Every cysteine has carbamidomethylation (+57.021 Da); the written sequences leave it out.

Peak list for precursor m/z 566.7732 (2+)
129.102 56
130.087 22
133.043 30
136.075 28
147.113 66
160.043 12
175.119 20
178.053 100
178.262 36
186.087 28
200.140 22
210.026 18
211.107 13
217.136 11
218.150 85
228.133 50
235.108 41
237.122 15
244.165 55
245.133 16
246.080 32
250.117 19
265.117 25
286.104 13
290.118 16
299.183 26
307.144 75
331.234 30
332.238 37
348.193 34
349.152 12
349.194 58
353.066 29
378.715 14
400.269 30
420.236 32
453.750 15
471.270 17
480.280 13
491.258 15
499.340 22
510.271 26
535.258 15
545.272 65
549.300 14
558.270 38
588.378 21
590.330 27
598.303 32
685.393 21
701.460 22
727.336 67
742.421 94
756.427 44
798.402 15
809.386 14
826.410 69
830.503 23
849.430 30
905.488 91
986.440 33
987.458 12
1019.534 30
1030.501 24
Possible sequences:
#1 [Carbamyl]-VRPSDEVCK, 75%
Measured neutral mass: 1131.532 Da
Peak labels: 129.102: y1-18; 130.087: y1-17; 133.043: imm(C(cam)); 147.113: y1; 290.118: y2-17; 299.183: b2; 307.144: y2; 535.258: y4; 558.270: parent-17^2; 598.303: b5; 727.336: b6; 809.386: b7-17; 826.410: b7; 986.440: b8

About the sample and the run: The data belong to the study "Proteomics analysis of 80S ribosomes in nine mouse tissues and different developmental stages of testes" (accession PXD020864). Sample organism: Mus musculus. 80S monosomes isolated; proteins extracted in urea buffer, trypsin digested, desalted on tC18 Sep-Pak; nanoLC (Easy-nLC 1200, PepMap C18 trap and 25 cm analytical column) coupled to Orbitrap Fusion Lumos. Conditions of this sample: material: liver; time: adult; extract: 80S ribosome (monosome) proteins. Cleavage enzyme: trypsin. MS instrument: Orbitrap Fusion Lumos | fragmentation: HCD.